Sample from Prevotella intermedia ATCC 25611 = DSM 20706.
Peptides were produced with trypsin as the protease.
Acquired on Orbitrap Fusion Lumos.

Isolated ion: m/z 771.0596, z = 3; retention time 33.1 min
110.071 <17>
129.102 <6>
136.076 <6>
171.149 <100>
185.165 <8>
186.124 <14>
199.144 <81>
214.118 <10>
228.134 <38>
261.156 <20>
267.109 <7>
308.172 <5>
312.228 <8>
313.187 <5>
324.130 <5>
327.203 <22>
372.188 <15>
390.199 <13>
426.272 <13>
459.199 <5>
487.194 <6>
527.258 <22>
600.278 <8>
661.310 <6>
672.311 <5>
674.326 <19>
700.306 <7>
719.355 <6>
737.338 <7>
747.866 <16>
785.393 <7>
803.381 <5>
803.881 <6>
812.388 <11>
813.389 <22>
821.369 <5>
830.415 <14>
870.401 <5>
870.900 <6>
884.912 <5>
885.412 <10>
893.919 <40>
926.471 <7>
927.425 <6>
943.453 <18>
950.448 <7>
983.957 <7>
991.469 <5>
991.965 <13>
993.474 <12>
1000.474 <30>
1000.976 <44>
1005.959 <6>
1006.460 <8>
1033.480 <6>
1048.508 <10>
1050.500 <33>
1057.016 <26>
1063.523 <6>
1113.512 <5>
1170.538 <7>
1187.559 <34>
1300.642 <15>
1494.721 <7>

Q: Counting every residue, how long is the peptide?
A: Number of residues: 20.

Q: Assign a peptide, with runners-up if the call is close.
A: VVINVYEGHLHGYGVFHENK [0.99]

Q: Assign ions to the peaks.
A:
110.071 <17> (immonium H)
129.102 <6> (y1-H2O)
136.076 <6> (immonium Y)
171.149 <100> (a2)
185.165 <8> (?)
186.124 <14> (internal-NV-CO)
199.144 <81> (b2)
214.118 <10> (internal-NV)
228.134 <38> (internal-IN)
261.156 <20> (y2)
267.109 <7> (internal-HE)
308.172 <5> (internal-GHL)
312.228 <8> (b3)
313.187 <5> (?)
324.130 <5> (internal-EGH)
327.203 <22> (internal-VIN)
372.188 <15> (y3-H2O)
390.199 <13> (y3)
426.272 <13> (b4)
459.199 <5> (?)
487.194 <6> (internal-YEGH)
527.258 <22> (y4)
600.278 <8> (?)
661.310 <6> (?)
672.311 <5> (?)
674.326 <19> (y5)
700.306 <7> (?)
719.355 <6> (y12++)
737.338 <7> (?)
747.866 <16> (y13++)
785.393 <7> (?)
803.381 <5> (y14-H2O++)
803.881 <6> (y14-NH3++)
812.388 <11> (y14++)
813.389 <22> (y7-NH3)
821.369 <5> (?)
830.415 <14> (y7)
870.401 <5> (?)
870.900 <6> (?)
884.912 <5> (y15-H2O++)
885.412 <10> (y15-NH3++)
893.919 <40> (y15++)
926.471 <7> (?)
927.425 <6> (?)
943.453 <18> (y16++)
950.448 <7> (?)
983.957 <7> (?)
991.469 <5> (y17-H2O++)
991.965 <13> (y17-NH3++)
993.474 <12> (y8)
1000.474 <30> (y17++)
1000.976 <44> (y17++ isotope)
1005.959 <6> (?)
1006.460 <8> (?)
1033.480 <6> (y9-NH3)
1048.508 <10> (y18-NH3++)
1050.500 <33> (y9)
1057.016 <26> (y18++)
1063.523 <6> (?)
1113.512 <5> (?)
1170.538 <7> (y10-NH3)
1187.559 <34> (y10)
1300.642 <15> (y11)
1494.721 <7> (y13)

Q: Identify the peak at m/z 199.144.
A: The peak at m/z 199.144 belongs to b2, i.e. the first 2 residues (VV), charge 1+.

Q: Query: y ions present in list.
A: y2, y3, y4, y5, y7, y8, y9, y10, y11, y12, y13, y14, y15, y16, y17 and y18.